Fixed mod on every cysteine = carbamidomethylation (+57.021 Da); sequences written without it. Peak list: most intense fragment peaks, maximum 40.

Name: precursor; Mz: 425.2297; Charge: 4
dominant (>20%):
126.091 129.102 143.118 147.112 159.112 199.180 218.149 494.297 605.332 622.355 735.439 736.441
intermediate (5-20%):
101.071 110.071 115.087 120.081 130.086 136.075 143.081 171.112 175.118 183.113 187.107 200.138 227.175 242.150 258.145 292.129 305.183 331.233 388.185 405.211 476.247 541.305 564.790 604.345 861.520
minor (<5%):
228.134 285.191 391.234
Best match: AAGISK[+42.0106]SSIYHHVTGK
ID confidence: very likely
Also possible: none found
Modifications: acetylation on K6
Formula: C75H120N22O23
Error: +0.0 ppm
Explained intensity: 25%
Source protein: Transcriptional regulator (SCO3833, Q9XA31)
Protein's organism: Streptomyces coelicolor
Observed mass: 1696.890 Da
Fragment ions:
H immonium	110.071
a2	115.087
K(ac)-NH3 immonium	126.091
y1-H2O	129.102
y1-NH3	130.086
Y immonium	136.075
b2	143.081
K(ac) immonium	143.118
y1	147.112
y2-NH3	187.107
y3	305.183
y5	541.305
y10 2+	564.790

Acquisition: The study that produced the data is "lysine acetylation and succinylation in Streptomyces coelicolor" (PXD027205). The material is from Streptomyces coelicolor. Sample details: strain: M145; material: mycelium cells; medium: TSB with 50 mM glucose; time: log phase, 2 days. The proteins had been digested by trypsin. MS/MS on Q Exactive HF-X, fragmentation by HCD.